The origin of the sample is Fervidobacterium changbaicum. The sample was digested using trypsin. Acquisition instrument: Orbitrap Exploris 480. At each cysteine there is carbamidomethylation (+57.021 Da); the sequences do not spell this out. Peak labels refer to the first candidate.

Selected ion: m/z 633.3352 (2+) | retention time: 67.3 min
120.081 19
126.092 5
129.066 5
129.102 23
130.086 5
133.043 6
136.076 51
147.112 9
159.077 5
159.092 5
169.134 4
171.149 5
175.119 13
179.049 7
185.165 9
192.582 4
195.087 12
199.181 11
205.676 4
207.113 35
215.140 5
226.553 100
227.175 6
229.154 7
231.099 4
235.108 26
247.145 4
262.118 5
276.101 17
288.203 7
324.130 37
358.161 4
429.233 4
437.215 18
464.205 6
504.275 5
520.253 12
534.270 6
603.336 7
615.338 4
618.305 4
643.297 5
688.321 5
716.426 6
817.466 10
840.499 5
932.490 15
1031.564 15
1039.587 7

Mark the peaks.
y1 +K	147.112
y4 +EEV	504.275
y5 +V	603.336
y6 +I	716.426
y7 +T	817.466
y8 +D	932.490
y9 +V	1031.564
b2 +YA	235.108
y1-H2O	129.102
y1-NH3	130.086
y2-NH3	229.154
a2	207.113
int VEE	358.161
int VDTI	429.233
Imm-Y	136.076

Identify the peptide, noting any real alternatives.
YAVDTIVEEVK, almost certain

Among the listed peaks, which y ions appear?
y1, y4, y5, y6, y7, y8 and y9.

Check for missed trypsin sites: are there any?
The peptide contains none.

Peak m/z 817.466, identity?
The signal at m/z 817.466 corresponds to y7, namely the last 7 residues (TIVEEVK), charge 1+.